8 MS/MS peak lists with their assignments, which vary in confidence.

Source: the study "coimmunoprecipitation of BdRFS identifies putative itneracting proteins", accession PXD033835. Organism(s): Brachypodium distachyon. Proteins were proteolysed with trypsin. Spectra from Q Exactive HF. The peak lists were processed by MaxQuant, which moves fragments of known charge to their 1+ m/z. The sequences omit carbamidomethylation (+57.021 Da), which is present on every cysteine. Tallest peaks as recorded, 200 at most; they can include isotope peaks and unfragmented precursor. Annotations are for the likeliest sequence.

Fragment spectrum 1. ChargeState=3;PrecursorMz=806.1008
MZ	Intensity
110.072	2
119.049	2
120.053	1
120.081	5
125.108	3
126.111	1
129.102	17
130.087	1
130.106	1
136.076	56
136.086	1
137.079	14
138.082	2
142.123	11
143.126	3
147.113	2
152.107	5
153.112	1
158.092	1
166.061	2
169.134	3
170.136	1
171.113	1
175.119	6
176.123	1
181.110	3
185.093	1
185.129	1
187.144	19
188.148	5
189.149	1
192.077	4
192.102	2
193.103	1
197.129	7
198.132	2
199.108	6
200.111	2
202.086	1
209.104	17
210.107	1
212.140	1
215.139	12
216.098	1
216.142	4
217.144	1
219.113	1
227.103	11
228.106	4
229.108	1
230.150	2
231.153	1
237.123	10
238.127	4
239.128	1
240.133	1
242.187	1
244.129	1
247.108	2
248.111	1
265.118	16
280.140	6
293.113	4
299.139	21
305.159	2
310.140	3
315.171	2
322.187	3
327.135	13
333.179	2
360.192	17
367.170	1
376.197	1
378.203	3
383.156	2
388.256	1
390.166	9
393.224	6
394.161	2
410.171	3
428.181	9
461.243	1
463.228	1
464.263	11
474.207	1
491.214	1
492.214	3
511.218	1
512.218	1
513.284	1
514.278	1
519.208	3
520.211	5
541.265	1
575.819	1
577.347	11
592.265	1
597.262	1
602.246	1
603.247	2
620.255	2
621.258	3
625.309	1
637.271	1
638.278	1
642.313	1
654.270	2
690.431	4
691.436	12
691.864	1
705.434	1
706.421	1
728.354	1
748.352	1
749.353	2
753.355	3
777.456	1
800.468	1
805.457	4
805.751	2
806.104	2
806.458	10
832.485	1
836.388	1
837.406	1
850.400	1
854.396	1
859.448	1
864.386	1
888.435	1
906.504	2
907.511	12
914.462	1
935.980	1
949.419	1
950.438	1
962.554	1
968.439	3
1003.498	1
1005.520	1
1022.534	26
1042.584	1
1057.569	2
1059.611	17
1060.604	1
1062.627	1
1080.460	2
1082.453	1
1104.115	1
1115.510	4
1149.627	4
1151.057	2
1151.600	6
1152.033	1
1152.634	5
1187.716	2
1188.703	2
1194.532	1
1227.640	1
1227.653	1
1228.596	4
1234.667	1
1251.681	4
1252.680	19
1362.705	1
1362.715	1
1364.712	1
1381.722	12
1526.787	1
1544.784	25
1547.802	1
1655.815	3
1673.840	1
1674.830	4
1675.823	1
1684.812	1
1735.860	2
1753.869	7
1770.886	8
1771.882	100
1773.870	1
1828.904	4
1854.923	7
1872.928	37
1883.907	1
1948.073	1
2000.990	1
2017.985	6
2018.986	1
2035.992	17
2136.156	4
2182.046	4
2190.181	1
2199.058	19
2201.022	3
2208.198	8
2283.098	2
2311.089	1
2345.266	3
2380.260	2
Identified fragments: 147.113 -> y1 +K, 388.256 -> y3 +LQ, 705.434 -> y6 +GFL, 962.554 -> y9 +SVA, 1059.611 -> y10 +P, 1187.716 -> y11 +K, 1948.073 -> y18, 2136.156 -> y20 +ST, 1104.115 -> y21++ +A, 209.104 -> b2 +AH, 280.140 -> b3 +A, 367.170 -> b4 +S, 597.262 -> b6 +TE, 299.139 -> b6++, 753.355 -> b8 +GV, 854.396 -> b9 +T, 968.439 -> b10 +N, 1115.510 -> b11 +F, 1228.596 -> b12 +L, 129.102 -> y1-H2O, 130.087 -> y1-NH3, 1042.584 -> y10-NH3, 2190.181 -> y21-NH3, 836.388 -> b9-H2O, 950.438 -> b10-H2O, 1005.520 -> b20-H2O++, 181.110 -> a2, 110.072 -> imm(H), 120.081 -> imm(F), 130.106 -> y1-H2O M+1, 210.107 -> b2 M+1
Sequences that fit:
1) AHASTEGVTNFLKPSVAGFLLQK with an M+1 precursor	possible
2) AHASTEGVTNFLKPSVAGFLLQ(deam)K	unlikely

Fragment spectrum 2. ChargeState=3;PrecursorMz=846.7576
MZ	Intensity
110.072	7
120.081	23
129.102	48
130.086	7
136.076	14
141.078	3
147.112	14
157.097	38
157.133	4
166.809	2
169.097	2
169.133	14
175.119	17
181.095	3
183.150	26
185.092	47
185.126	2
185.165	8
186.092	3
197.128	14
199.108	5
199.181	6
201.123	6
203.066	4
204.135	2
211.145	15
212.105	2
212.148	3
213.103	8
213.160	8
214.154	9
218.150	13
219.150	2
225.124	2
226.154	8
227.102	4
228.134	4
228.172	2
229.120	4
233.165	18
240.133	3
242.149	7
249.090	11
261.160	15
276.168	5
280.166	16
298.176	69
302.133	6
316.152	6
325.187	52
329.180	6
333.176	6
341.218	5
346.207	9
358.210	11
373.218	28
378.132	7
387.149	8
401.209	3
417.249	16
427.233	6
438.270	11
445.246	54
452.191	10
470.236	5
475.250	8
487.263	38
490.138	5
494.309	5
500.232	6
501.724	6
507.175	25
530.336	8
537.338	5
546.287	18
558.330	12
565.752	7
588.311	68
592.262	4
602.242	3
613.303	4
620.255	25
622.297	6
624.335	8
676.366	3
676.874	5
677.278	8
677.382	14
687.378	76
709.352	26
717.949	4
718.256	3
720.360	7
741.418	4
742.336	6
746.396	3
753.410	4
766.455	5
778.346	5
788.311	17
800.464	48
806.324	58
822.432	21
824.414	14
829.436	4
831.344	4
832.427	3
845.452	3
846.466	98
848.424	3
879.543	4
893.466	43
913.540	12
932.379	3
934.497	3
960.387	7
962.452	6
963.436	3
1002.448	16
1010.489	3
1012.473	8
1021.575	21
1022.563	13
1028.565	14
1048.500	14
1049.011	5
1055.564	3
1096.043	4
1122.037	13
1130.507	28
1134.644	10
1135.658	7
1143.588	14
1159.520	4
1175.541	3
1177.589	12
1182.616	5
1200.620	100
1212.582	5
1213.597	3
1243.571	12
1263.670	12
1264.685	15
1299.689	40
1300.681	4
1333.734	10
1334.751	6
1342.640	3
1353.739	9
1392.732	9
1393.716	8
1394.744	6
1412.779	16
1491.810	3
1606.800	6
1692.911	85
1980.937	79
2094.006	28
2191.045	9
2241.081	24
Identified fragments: 147.112 -> y1 +K, 218.150 -> y2 +A, 346.207 -> y3 +Q, 475.250 -> y4 +E, 546.287 -> y5 +A, 709.352 -> y6 +Y, 822.432 -> y7 +L, 893.466 -> y8 +A, 1021.575 -> y9 +K, 1134.644 -> y10 +I, 1392.732 -> y12 +EE, 1491.810 -> y13 +V, 746.396 -> y13++, 962.452 -> y17++, 1980.937 -> y18 +G, 2094.006 -> y19 +L, 2241.081 -> y20 +F, 1177.589 -> y21++ +I, 185.092 -> b2 +SP, 298.176 -> b3 +I, 445.246 -> b4 +F, 558.330 -> b5 +L, 129.102 -> y1-H2O, 130.086 -> y1-NH3, 201.123 -> y2-NH3, 329.180 -> y3-NH3, 229.120 -> y4-H2O++, 280.166 -> b3-H2O, 427.233 -> b4-H2O, 157.097 -> a2, 417.249 -> a4, 530.336 -> a5, 358.210 -> int. PIF, 120.081 -> imm(F), 136.076 -> imm(Y), 219.150 -> y2 M+1
Sequences that fit:
1) SPIFLGS(fo)SDDVEEIKALYAEQAK	possible
2) SPIFLGSS(fo)DDVEEIKALYAEQAK	possible

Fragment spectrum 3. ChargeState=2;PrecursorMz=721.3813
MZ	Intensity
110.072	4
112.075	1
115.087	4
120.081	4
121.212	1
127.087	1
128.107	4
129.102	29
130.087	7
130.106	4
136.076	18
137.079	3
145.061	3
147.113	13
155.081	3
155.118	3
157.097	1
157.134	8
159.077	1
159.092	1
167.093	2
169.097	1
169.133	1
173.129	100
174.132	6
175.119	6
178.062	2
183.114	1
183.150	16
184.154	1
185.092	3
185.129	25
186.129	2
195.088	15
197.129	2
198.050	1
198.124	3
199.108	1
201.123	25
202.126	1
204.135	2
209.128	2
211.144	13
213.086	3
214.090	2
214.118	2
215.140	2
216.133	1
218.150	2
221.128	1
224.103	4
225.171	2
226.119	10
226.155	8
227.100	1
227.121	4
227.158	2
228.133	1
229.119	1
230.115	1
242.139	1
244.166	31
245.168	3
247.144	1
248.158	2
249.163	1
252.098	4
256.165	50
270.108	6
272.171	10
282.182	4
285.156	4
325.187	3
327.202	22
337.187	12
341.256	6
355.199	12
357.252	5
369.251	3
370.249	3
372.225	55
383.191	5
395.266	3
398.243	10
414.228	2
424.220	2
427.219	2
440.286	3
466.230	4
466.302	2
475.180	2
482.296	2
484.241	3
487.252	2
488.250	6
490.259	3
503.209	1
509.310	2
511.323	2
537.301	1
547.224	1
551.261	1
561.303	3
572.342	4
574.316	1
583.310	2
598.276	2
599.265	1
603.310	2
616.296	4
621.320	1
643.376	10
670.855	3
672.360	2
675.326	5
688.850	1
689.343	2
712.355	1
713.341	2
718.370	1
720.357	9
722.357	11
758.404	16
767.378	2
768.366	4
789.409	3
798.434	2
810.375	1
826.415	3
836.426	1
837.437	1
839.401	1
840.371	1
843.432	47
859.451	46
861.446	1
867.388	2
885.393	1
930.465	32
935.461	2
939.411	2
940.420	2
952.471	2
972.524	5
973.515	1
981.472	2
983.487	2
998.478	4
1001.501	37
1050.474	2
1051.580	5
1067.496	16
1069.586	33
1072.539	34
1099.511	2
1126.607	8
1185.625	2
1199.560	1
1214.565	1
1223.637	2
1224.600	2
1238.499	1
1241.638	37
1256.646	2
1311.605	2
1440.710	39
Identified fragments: 147.113 -> y1 +K, 244.166 -> y2 +P, 357.252 -> y3 +L, 572.342 -> y5 +SQ, 643.376 -> y6 +A, 758.404 -> y7 +D, 859.451 -> y8 +T, 1069.586 -> y10 +PI, 1126.607 -> y11 +G, 1241.638 -> y12 +N(deam), 621.320 -> y12++, 670.855 -> y13++ +V, 201.123 -> b2 +TV, 583.310 -> b6, 129.102 -> y1-H2O, 130.087 -> y1-NH3, 226.155 -> y2-H2O, 1051.580 -> y10-H2O, 1223.637 -> y12-H2O, 1224.600 -> y12-NH3, 183.114 -> b2-H2O, 940.420 -> b10-NH3, 1067.496 -> b11-H2O, 173.129 -> a2, 270.108 -> int. N(deam)GP, 383.191 -> int. N(deam)GPI, 427.219 -> int. PITD, 130.106 -> y1-H2O M+1, 174.132 -> a2 M+1, 202.126 -> b2 M+1, 227.158 -> y2-H2O M+1, 245.168 -> y2 M+1
Sequences that fit:
1) TVN(deam)GPITDASQLPK	confident
Calculated mass: 1440.7460 Da | Intensity explained: 37% | Backbone bonds with an ion: 11 of 13 | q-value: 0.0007 | Residues the ladder does not order: P5-I6, S10-Q11

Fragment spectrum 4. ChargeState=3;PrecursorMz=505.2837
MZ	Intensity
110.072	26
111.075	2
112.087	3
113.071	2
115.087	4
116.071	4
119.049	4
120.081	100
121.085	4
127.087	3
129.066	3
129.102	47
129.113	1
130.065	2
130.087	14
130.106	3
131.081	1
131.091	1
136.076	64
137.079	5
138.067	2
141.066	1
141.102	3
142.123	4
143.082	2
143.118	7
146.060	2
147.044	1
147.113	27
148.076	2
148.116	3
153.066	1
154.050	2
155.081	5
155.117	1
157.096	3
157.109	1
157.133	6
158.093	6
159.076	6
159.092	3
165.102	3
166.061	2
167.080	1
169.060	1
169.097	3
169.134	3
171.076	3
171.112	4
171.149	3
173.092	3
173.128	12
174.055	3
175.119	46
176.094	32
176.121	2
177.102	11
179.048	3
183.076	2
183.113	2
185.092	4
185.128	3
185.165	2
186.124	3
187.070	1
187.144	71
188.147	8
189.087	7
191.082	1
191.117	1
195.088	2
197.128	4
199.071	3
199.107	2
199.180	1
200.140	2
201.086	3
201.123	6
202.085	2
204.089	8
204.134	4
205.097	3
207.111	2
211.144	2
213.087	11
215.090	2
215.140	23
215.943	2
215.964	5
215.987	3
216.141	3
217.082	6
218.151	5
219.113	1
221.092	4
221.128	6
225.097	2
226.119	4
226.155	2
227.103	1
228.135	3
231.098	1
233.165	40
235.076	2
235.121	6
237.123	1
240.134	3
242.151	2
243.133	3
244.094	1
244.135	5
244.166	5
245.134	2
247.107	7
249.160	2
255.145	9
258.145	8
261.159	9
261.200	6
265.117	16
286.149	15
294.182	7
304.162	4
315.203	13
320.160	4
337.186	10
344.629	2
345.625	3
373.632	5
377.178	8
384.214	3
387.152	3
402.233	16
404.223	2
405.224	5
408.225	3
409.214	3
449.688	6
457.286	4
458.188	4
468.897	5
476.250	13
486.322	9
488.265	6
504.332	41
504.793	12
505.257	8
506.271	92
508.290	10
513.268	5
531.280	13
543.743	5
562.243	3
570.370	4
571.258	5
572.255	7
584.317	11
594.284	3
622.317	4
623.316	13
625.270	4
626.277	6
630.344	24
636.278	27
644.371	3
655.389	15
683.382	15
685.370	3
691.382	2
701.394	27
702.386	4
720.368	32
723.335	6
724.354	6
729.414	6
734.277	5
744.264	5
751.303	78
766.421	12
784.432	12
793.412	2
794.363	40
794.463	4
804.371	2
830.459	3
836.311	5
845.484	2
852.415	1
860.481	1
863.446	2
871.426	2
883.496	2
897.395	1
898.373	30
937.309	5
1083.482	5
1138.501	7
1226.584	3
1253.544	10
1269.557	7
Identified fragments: 147.113 -> y1 +K, 218.151 -> y2 +A, 315.203 -> y3 +P, 402.233 -> y4 +S, 531.280 -> y5 +E, 630.344 -> y6 +V, 729.414 -> y7 +V, 830.459 -> y8 +T, 185.128 -> b2 +AL, 584.317 -> b6, 683.382 -> b7 +V, 784.432 -> b8 +T, 883.496 -> b9 +V, 129.102 -> y1-H2O, 130.087 -> y1-NH3, 200.140 -> y2-H2O, 201.123 -> y2-NH3, 513.268 -> y5-H2O, 255.145 -> b5-H2O++, 766.421 -> b8-H2O, 157.133 -> a2, 655.389 -> a7, 112.087 -> imm(R-NH3), 129.113 -> imm(R), 131.091 -> y1-NH3 M+1, 148.116 -> y1 M+1
Sequences that fit:
1) ALRDAGVTVVESPAK with an M+1 precursor	probable
Calculated mass: 1511.8308 Da | Intensity explained: 16% | Backbone bonds with an ion: 10 of 14 | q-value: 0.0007 | Residues the ladder does not order: A1-L2, R3-G6

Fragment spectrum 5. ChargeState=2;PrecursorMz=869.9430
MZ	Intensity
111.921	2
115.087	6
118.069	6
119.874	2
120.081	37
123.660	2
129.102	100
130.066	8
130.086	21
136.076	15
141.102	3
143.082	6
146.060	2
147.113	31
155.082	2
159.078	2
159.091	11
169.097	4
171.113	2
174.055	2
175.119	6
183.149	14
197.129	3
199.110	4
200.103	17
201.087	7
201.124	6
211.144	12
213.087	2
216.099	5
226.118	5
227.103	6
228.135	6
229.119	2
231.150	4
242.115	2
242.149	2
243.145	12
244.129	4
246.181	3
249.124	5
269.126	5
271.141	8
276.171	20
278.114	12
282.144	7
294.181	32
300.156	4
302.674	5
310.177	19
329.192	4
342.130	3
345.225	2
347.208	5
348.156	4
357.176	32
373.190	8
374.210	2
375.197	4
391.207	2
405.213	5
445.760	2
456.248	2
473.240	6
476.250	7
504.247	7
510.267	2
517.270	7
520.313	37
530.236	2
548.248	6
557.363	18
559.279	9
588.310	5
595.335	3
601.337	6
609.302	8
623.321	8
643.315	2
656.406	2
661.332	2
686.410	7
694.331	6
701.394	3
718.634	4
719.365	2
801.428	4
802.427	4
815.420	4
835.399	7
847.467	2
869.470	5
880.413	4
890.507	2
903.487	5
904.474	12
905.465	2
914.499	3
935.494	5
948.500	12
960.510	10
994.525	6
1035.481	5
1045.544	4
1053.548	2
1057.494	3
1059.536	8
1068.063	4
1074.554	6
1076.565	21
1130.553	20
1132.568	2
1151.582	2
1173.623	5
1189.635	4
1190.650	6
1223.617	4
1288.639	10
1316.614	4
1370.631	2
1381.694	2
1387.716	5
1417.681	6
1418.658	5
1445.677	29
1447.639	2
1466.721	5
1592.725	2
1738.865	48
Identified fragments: 147.113 -> y1 +K, 294.181 -> y2 +F, 609.302 -> y4 +WE, 835.399 -> y6 +PE, 948.500 -> y7 +L, 1045.544 -> y8 +P, 694.331 -> b5, 904.474 -> b7 +PL, 1130.553 -> b9 +PE, 1445.677 -> b11 +WE, 1592.725 -> b12 +F, 129.102 -> y1-H2O, 130.086 -> y1-NH3, 276.171 -> y2-H2O, 405.213 -> y3-H2O, 249.124 -> a2, 1417.681 -> a11, 1738.865 -> precursor, 623.321 -> int. PLPEW, 120.081 -> imm(F), 159.091 -> imm(W)
Sequences that fit:
1) FENFRPLPEWEFK	probable
Calculated mass: 1737.8515 Da | Intensity explained: 41% | Backbone bonds with an ion: 6 of 12 | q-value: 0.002 | Residues the ladder does not order: F1-R5, P8-E9, W10-E11

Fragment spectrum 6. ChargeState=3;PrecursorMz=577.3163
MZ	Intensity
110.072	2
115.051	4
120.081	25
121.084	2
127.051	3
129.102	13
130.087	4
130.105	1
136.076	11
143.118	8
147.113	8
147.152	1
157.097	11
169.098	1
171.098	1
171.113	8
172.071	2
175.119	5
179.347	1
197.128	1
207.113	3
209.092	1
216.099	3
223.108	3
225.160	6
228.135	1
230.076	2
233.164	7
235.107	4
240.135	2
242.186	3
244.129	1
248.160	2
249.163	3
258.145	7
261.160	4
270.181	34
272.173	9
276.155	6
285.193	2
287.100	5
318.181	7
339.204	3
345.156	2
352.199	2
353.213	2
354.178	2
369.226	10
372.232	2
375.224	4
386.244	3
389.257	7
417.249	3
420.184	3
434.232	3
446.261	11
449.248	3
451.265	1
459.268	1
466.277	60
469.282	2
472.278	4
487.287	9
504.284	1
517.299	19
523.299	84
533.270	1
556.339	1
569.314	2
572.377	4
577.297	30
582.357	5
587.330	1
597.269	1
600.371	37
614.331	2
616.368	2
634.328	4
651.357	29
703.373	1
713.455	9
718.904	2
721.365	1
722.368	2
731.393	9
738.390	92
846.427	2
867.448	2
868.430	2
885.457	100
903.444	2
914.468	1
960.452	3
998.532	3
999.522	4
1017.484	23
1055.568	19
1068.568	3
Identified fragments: 147.113 -> y1 +K, 276.155 -> y2 +E, 375.224 -> y3 +V, 446.261 -> y4 +A, 517.299 -> y5 +A, 616.368 -> y6 +V, 731.393 -> y7 +S(fo), 846.427 -> y8 +D, 903.444 -> y9 +G, 1017.484 -> y11 +GG, 285.193 -> b3 +KGV, 386.244 -> b4 +T, 487.287 -> b5 +T, 600.371 -> b6 +I, 713.455 -> b7 +I, 129.102 -> y1-H2O, 130.087 -> y1-NH3, 258.145 -> y2-H2O, 169.098 -> b2-NH3, 469.282 -> b5-H2O, 582.357 -> b6-H2O, 634.328 -> b14-NH3++, 572.377 -> a6, 172.071 -> int. GGG, 228.135 -> int. IGG, 230.076 -> int. GGD, 287.100 -> int. GGGD, 130.105 -> y1-H2O M+1
Sequences that fit:
1) KGVTTIIGGGDS(fo)VAAVEK	probable
Calculated mass: 1728.9258 Da | Intensity explained: 23% | Backbone bonds with an ion: 14 of 17 | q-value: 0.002 | Residues the ladder does not order: K1-V3

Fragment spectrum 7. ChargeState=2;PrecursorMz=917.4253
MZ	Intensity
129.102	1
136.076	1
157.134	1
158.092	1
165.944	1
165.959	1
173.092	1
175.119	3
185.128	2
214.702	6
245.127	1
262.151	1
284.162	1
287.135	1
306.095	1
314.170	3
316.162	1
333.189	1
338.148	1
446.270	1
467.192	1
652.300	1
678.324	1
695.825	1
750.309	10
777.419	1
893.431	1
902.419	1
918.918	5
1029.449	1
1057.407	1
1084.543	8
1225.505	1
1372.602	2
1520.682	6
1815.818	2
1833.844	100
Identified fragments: 175.119 -> y1 +R, 262.151 -> y2 +S, 333.189 -> y3 +A, 446.270 -> y4 +L, 777.419 -> y7 +PAY, 1084.543 -> y10 +SGY, 1520.682 -> y14, 185.128 -> b2 +LA, 314.170 -> b3 +E, 750.309 -> b7, 158.092 -> y1-NH3, 245.127 -> y2-NH3, 316.162 -> y3-NH3, 1372.602 -> y13-NH3, 157.134 -> a2, 1833.844 -> precursor, 136.076 -> imm(Y)
Sequences that fit:
1) LAEMPADSGYPAYLASR + a sodium ion in place of a proton (+21.982 Da) (site open)	possible

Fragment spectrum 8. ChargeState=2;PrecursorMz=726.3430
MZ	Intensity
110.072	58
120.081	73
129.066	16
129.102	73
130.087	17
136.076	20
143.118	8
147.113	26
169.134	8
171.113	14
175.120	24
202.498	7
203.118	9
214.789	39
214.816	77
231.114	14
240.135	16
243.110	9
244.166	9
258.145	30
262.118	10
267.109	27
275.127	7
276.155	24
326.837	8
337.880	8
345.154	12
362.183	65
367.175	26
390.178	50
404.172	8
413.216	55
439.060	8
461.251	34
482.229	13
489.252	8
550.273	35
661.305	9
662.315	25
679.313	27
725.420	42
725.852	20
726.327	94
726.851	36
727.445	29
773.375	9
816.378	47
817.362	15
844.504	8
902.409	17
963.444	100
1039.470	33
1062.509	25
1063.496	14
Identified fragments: 147.113 -> y1 +K, 276.155 -> y2 +E, 413.216 -> y3 +H, 550.273 -> y4 +H, 679.313 -> y5 +E, 816.378 -> y6 +H, 963.444 -> y7 +F, 482.229 -> y7++, 1062.509 -> y8 +V, 662.315 -> y11++ +GGF, 129.066 -> b2 +GA, 243.110 -> b4 +GG, 390.178 -> b5 +F, 489.252 -> b6 +V, 773.375 -> b8 +FH, 902.409 -> b9 +E, 1039.470 -> b10 +H, 129.102 -> y1-H2O, 130.087 -> y1-NH3, 258.145 -> y2-H2O, 661.305 -> y5-H2O, 362.183 -> a5, 461.251 -> a6, 262.118 -> int. GGF, 267.109 -> int. HE, 275.127 -> int. HH, 110.072 -> imm(H), 120.081 -> imm(F)
Sequences that fit:
1) GAGGFVFHEHHEK	confident
Calculated mass: 1450.6742 Da | Intensity explained: 62% | Backbone bonds with an ion: 10 of 12 | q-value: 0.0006 | Residues the ladder does not order: G1-A2